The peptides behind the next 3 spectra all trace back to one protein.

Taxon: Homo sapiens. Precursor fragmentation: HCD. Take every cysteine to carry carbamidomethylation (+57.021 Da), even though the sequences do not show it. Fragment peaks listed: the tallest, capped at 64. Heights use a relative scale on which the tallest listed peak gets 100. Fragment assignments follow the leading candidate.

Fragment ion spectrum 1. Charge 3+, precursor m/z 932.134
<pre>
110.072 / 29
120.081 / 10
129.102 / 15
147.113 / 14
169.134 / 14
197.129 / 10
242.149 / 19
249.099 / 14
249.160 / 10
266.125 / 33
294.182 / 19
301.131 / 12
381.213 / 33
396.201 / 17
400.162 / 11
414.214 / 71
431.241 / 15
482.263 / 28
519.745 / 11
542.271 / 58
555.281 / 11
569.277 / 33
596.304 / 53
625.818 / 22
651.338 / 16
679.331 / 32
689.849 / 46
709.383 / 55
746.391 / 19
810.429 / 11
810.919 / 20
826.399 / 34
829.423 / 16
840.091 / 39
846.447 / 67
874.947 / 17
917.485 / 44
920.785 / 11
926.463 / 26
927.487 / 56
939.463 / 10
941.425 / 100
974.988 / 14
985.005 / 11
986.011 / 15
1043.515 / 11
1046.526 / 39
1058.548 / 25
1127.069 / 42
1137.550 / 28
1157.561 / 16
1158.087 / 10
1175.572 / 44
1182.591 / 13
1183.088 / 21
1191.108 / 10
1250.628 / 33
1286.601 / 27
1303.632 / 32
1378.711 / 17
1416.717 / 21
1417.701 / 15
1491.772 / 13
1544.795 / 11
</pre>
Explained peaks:
  941.425 b7
  414.214 b3
  846.447 y7
  542.271 b4
  927.487 y16^2+
  709.383 y6
  596.304 y5
  689.849 b11^2+
  917.485 y8
  1175.572 y10
  1127.069 y19^2+
  840.091 y21^3+
  1046.526 y9
  826.399 b6
  569.277 b9^2+
  1250.628 b10
  266.125 internal-HQ
  381.213 y3
  679.331 b5
  1303.632 y11
  110.072 imm H
  1137.550 b9
  482.263 y4
  1286.601 y11-17
  926.463 prec-17^3+
  1058.548 y18^2+
  625.818 b10^2+
  1416.717 y12
  1183.088 y20-17^2+ isotope
  294.182 y2
  242.149 internal-IQ
  746.391 b12^2+
  396.201 b3-18
  874.947 b14^2+
  1157.561 y10-18
  829.423 y14^2+
  651.338 a5
  129.102 y1-18
  974.988 b16^2+
  147.113 y1
  169.134 internal-PV-28
  1182.591 y20-17^2+
  1491.772 b12
  301.131 internal-YH
  810.429 b13^2+
  519.745 b8^2+
  1043.515 b17^2+
  985.005 y17^2+
  400.162 internal-HFD
  249.160 a2
  120.081 imm F
  197.129 internal-PV
  939.463 b15^2+
  1191.108 y20^2+
Candidate: IYHQHFDPVIQLQEEAHLNTSFK - secure

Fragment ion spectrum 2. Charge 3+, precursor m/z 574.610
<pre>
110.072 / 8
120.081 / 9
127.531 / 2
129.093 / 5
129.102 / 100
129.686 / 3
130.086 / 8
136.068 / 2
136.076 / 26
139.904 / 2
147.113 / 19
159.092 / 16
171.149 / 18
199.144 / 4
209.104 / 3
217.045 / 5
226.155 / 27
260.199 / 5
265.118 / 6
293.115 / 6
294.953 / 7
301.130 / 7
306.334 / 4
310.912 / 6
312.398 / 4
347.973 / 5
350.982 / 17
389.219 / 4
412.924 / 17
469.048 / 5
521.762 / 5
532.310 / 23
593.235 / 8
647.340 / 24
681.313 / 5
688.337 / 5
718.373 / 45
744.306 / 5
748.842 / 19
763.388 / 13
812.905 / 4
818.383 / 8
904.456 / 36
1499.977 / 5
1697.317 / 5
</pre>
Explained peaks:
  129.102 y1-18
  718.373 y7
  904.456 y8
  226.155 b2
  136.076 imm Y
  647.340 y6
  532.310 y5
  147.113 y1
  748.842 y12^2+
  159.092 imm W
  110.072 imm H
  130.086 y1-17
  593.235 internal-YEYH
  818.383 b6
  301.130 internal-YH
  293.115 internal-YE
  265.118 internal-YE-28
  681.313 b5
  260.199 y2
  812.905 y13^2+
  389.219 b3
Candidate: PKYEYHWADGTNIK - probable

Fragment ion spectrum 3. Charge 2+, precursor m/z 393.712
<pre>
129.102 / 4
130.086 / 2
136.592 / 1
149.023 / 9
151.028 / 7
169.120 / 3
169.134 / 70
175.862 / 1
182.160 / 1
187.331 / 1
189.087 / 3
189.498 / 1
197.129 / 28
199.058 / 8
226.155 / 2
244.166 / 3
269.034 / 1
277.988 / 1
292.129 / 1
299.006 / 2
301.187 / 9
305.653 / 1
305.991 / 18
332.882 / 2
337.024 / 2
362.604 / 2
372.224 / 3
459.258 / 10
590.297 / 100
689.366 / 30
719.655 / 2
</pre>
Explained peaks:
  590.297 y6
  169.134 a2
  689.366 y7
  197.129 b2
  459.258 y5
  301.187 y3
  129.102 y1-18
  372.224 y4
  244.166 y2
  130.086 y1-17
  226.155 y2-18
Candidate: PVMSAGPK - secure

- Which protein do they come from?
  MOB kinase activator 1B (MOB1B, Q7L9L4).

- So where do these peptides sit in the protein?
  PVMSAGPK (85-92), PKYEYHWADGTNIK (91-104), IYHQHFDPVIQLQEEAHLNTSFK (162-184).

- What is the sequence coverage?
  The sequence coverage is 43 of 216 residues, equal to 20%.